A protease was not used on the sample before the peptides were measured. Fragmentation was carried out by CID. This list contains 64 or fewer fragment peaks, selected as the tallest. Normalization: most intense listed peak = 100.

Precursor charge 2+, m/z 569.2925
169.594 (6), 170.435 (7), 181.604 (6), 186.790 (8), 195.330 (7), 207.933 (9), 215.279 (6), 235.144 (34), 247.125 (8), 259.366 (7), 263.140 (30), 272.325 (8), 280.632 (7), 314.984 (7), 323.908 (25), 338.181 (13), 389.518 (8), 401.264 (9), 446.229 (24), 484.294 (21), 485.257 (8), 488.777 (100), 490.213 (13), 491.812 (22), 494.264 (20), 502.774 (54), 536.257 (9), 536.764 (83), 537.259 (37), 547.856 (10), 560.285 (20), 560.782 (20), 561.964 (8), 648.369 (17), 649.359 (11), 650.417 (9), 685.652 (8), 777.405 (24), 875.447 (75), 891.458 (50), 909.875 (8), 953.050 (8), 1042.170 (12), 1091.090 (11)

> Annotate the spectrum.
235.14: a2; 247.13: y2; 263.14: b2; 446.23: b8 2+; 490.21: y4; 494.26: b9-NH3 2+; 502.77: b9 2+; 560.29: prec-H2O 2+; 560.78: prec-NH3 2+; 648.37: b6; 777.41: b7; 875.45: y8; 891.46: b8

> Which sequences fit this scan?
YVSKGLENID
ID confidence: 0.99

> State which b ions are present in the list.
b2, b6, b7, b8 and b9.

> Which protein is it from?
NADH dehydrogenase [ubiquinone] 1 alpha subcomplex subunit 1 (NDUFA1, O15239), residues 61 to 70.

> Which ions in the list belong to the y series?
y2, y4 and y8.